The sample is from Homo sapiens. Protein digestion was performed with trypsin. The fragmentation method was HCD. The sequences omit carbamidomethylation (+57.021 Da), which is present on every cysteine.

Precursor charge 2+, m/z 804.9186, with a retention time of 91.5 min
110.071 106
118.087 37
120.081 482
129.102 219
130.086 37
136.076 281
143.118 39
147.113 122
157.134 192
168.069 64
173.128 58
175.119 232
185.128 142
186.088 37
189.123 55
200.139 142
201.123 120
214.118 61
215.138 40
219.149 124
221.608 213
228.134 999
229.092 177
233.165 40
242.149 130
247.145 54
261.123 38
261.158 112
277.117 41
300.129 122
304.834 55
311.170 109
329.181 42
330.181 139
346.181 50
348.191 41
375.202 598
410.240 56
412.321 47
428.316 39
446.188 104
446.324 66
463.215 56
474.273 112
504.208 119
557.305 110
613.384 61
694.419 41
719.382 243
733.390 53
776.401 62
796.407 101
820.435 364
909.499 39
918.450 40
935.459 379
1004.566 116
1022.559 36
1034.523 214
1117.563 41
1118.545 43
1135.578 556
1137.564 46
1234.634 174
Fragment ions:
| m/z | ion |
|---|---|
| 175.119 | y1+ |
| 346.181 | y3+ |
| 719.382 | y6+ |
| 820.435 | y7+ |
| 935.459 | y8+ |
| 1034.523 | y9+ |
| 1135.578 | y10+ |
| 1234.634 | y11+ |
| 228.134 | b2+ |
| 375.202 | b3+ |
| 474.273 | b4+ |
| 1117.563 | y10-H2O+ |
| 1118.545 | y10-NH3+ |
| 557.305 | b5-H2O+ |
| 200.139 | a2+ |
| 796.407 | parent-NH3++ |
| 173.128 | internal VT-CO |
| 201.123 | internal VT |
| 219.149 | internal FV-CO |
| 233.165 | internal IF-CO |
| 247.145 | internal FV |
| 261.123 | internal PY |
| 261.158 | internal IF |
| 330.181 | internal FVT-H2O |
| 348.191 | internal FVT |
| 120.081 | imm F |
| 136.076 | imm Y |
Peptide: (+43.01)-AIFVTVDTPYLGNR 0.90
Chemical formula: C73H113N19O22; Calculated mass: 1607.8308 Da; Mass error: -5.0 ppm; Explained intensity: 66%; Backbone bonds with an ion: 9 of 13; Precursor neutral mass: 1607.823 Da; Residues whose order the peaks leave open: A1-I2, P9-L11, G12-N13